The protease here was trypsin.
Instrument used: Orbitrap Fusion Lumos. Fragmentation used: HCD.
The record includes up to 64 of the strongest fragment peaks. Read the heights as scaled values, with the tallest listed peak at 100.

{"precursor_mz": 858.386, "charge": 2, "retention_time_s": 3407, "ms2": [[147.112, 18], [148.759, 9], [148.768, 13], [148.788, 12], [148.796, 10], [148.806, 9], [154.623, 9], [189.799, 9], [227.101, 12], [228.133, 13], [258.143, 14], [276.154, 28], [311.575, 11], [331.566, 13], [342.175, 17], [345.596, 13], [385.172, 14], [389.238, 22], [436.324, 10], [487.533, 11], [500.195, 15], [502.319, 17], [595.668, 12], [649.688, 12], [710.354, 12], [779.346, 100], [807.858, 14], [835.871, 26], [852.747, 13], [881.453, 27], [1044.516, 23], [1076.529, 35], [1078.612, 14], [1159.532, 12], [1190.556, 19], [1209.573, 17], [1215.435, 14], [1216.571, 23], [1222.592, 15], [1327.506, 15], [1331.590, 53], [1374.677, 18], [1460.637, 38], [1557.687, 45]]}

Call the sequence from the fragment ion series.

Precursor m/z 858.386, charge 2+, neutral mass 1714.757 Da.

Here is the y series, read from the C-terminus and starting from water plus a proton (19.018):
y1 147.112: +128.094 = K
y2 276.154: +129.042 = E
y3 389.238: +113.084 = L/I
y4 502.319: +113.081 = L/I
y? 881.453: +379.134 = a stretch of undetermined residues
y? 1044.516: +163.063 = Y
y? 1159.532: +115.016 = D
y? 1216.571: +57.039 = G
y? 1331.590: +115.019 = D
y? 1460.637: +129.047 = E
y? 1557.687: +97.050 = P
Between the last y ion and the whole peptide (MH+): 158.08 = T with the terminal +57.02

Here is the b series, read from the N-terminus and starting from a proton (1.007):
b? 385.172: +384.165 = a stretch of undetermined residues
b? 500.195: +115.023 = D

That gives (+57.02)-TPEDGDY[379.134 Da]LLEK; these steps do not settle the rest. L = Leu or Ile.

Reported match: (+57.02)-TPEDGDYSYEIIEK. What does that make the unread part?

379.134: SYE, 379.138 by calculation
Its calculated mass is 1714.757 Da, and the precursor gives 1714.757.

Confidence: 0.85
Fragment annotation: 147.112 = y1, 227.101 = int PE, 228.133 = a2, 258.143 = y2-H2O, 276.154 = y2, 385.172 = b3, 389.238 = y3, 500.195 = b4, 502.319 = y4, 779.346 = y13²⁺, 881.453 = y7, 1044.516 = y8, 1159.532 = y9, 1216.571 = y10, 1327.506 = b11, 1331.590 = y11, 1460.637 = y12, 1557.687 = y13